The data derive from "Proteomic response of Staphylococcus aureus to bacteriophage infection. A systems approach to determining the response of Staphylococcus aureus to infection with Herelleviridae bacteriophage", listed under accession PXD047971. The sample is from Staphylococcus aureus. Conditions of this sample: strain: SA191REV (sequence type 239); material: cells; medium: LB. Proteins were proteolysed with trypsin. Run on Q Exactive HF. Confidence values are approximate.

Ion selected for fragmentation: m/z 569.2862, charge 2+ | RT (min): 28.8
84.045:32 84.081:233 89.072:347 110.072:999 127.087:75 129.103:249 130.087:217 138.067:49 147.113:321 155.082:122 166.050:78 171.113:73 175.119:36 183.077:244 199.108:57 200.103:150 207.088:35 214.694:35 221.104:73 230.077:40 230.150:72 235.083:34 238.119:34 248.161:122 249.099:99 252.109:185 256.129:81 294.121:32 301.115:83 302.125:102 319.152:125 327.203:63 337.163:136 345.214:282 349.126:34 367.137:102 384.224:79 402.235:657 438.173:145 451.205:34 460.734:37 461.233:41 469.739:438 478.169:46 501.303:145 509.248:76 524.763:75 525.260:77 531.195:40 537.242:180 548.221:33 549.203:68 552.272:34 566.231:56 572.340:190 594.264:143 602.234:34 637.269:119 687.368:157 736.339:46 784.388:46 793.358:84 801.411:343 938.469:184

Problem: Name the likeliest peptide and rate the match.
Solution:
  AQHNDAVGPTK: 99%

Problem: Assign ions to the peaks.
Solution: [(84.045, "immonium Q-NH3"), (84.081, "immonium K-NH3"), (110.072, "immonium H"), (127.087, "int(GP-CO)"), (129.103, "y1-H2O"), (130.087, "y1-NH3"), (147.113, "y1"), (155.082, "int(GP)"), (171.113, "int(AV)"), (183.077, "b2-NH3"), (199.108, "int(PT)"), (200.103, "b2"), (230.077, "int(ND)"), (230.150, "y2-H2O"), (238.119, "int(GPT-H2O)"), (248.161, "y2"), (252.109, "int(HN)"), (256.129, "int(GPT)"), (301.115, "int(NDA)"), (319.152, "b3-H2O"), (327.203, "y3-H2O"), (337.163, "b3"), (345.214, "y3"), (367.137, "int(HND)"), (384.224, "y4-H2O"), (402.235, "y4"), (438.173, "int(HNDA)"), (451.205, "b4"), (460.734, "y9-H2O^2+"), (461.233, "y9-H2O^2+ iso1"), (469.739, "y9^2+"), (501.303, "y5"), (524.763, "y10-H2O^2+"), (525.260, "y10-NH3^2+"), (548.221, "b5-H2O"), (549.203, "b5-NH3"), (566.231, "b5"), (572.340, "y6"), (637.269, "b6"), (687.368, "y7"), (736.339, "b7"), (784.388, "y8-NH3"), (793.358, "b8"), (801.411, "y8"), (938.469, "y9")]

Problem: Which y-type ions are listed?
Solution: y1, y2, y3, y4, y5, y6, y7, y8 and y9.